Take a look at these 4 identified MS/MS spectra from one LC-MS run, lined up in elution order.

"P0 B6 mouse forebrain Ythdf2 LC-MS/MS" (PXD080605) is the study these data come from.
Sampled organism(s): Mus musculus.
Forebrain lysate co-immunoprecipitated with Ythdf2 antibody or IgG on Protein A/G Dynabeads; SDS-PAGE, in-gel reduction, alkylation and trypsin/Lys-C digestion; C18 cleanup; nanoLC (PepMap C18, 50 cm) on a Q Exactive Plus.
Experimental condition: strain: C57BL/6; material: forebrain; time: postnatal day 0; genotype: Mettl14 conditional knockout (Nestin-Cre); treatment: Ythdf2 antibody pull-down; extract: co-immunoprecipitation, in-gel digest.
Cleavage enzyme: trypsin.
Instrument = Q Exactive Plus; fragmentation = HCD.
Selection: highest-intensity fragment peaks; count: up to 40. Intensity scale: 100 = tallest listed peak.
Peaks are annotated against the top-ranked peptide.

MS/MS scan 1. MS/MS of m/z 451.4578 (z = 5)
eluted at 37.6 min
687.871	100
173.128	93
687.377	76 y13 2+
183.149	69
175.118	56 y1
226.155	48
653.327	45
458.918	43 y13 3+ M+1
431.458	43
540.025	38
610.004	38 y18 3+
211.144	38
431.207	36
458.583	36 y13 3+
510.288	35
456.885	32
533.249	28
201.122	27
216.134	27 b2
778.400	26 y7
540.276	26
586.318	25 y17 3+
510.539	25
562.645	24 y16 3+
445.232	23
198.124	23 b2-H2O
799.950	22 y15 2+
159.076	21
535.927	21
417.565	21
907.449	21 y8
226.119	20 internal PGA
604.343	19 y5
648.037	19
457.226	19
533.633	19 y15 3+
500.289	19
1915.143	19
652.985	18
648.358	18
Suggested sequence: SKPLAASPKPGALKESSDKVSR (good)
Monoisotopic mass: 2252.2488 Da; Precursor mass error: +1.7 ppm; Bonds covered: 10 of 21; Residues whose order the peaks leave open: S1-K2, P3-L4, P8-K9, P10-K14, D18-S21

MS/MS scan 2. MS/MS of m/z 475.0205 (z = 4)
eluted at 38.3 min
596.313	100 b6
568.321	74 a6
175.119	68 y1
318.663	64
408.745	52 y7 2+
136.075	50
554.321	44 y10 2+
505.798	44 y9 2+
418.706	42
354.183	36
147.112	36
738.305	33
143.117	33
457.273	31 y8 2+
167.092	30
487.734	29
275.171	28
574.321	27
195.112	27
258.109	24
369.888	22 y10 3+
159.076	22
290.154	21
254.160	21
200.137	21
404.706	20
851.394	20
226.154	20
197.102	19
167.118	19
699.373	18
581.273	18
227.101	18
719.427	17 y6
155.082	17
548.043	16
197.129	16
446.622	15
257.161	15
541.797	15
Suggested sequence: RSPSPAPPPPPPPPPPRR (good)
Monoisotopic mass: 1896.0482 Da; Precursor mass error: +2.5 ppm; Bonds covered: 7 of 17; Residues whose order the peaks leave open: R1-A6, P13-R17

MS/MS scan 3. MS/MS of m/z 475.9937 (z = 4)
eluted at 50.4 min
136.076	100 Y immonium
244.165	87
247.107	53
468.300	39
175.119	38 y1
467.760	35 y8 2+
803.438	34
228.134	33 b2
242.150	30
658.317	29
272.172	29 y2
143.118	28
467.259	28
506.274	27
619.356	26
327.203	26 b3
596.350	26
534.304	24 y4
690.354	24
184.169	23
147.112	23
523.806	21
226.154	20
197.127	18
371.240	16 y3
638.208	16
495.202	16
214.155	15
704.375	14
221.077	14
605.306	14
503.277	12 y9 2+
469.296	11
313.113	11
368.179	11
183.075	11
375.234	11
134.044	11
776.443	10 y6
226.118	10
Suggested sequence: INVYYNEATGNKYVPR (firm)
Monoisotopic mass: 1899.9479 Da; Precursor mass error: -1.2 ppm; Bonds covered: 9 of 15; Residues whose order the peaks leave open: I1-N2, Y4-E7, T9-G10, N11-K12

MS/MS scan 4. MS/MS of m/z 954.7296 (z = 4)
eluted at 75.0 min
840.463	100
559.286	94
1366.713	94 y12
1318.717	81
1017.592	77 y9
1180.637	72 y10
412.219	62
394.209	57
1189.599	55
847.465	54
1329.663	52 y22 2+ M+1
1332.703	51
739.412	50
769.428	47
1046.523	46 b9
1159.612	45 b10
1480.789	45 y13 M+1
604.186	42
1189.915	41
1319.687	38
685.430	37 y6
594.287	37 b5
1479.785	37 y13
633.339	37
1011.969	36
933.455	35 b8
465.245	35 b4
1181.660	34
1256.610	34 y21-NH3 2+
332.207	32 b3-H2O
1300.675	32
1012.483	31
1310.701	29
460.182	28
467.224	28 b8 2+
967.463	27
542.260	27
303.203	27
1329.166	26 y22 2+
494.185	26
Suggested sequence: HLVDEPQNLIKQNC(+57.02)DQFEKLGEYGFQNALIVR (good)
Monoisotopic mass: 3814.9101 Da; Precursor mass error: -5.4 ppm; Bonds covered: 10 of 31; Residues whose order the peaks leave open: H1-D4, P6-N8, K11-K19, G21-E22, G24-Q26, N27-R32